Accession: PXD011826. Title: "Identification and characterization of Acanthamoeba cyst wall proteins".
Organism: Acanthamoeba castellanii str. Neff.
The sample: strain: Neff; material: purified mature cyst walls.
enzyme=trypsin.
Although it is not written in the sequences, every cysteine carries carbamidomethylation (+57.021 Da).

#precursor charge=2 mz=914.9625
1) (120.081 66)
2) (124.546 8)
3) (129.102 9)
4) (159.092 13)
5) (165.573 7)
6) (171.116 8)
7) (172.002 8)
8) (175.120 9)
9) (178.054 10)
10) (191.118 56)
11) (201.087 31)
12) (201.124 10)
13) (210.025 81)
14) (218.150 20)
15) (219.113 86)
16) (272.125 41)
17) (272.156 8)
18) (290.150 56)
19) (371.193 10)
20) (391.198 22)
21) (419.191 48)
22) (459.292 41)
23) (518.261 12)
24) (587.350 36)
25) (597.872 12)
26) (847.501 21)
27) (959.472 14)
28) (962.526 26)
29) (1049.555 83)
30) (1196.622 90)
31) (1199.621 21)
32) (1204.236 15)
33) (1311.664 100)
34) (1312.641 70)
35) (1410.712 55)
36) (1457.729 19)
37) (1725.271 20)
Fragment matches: y2 +AK at 218.150 | y4 +QI at 459.292 | y5 +Q at 587.350 | y7 +FL at 847.501 | y8 +D at 962.526 | y9 +S at 1049.555 | y10 +F at 1196.622 | y11 +D at 1311.664 | y12 +V at 1410.712 | b2 +FA at 219.113 | b3 +A at 290.150 | b4 +E at 419.191 | b5 +V at 518.261 | y1-H2O at 129.102 | y2-NH3 at 201.124 | a2 at 191.118 | a4 at 391.198 | internal-AE at 201.087 | internal-AAE at 272.125 | internal-AAEV at 371.193 | immonium F at 120.081
Peptide call: FAAEVDFSDFLQQIAK (firm, 99%)
Backbone bonds with an ion: 11 of 15
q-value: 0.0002
Precursor neutral mass: 1827.910 Da
Order not fixed by the main ion series: F1-A2, F10-L11, Q13-I14, A15-K16